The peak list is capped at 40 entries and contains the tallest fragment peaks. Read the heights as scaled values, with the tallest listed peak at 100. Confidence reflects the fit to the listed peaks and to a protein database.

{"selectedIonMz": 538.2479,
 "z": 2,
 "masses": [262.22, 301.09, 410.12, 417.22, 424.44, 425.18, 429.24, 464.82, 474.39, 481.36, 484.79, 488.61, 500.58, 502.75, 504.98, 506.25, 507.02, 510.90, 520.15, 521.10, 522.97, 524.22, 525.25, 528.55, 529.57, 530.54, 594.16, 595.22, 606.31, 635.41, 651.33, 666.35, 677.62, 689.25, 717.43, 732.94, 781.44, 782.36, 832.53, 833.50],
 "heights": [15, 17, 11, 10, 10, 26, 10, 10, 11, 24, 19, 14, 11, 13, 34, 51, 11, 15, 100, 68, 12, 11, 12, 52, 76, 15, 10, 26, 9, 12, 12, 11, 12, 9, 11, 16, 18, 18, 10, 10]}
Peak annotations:
m/z 262.22: y2+ +SR
m/z 425.18: y3+ +Y
m/z 595.22: y5+ +GL
m/z 666.35: y6+ +A
m/z 781.44: y7+ +D
m/z 464.82: y8++ +F
m/z 410.12: b3+ +M[+15.9949]FD
m/z 481.36: b4+ +A
m/z 651.33: b6+ +GL
m/z 520.15: b5-H2O+
m/z 529.57: precursor-H2O++
Best candidate: M[+15.9949]FDAGLYSR
P(correct): 99%
Mods: oxidation on M1
Mass error: +0.8 ppm
Protein: Delta(24)-sterol reductase (KP509_26G014100, A0A8T2RIK9)
Location: 512-520
Species: Ceratopteris richardii
Observed mass: 1074.481 Da
Order not shown by the fragments: G5-L6, S8-R9

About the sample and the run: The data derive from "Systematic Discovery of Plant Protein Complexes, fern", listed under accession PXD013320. Origin (species): Ceratopteris richardii. Experimental condition: run type: fraction series; material: frond extract; extract: native extract, size exclusion chromatography. Digestion of the proteins employed trypsin. Instrument | Orbitrap Fusion. Fragments were measured at unit resolution, so match them within 0.5 m/z.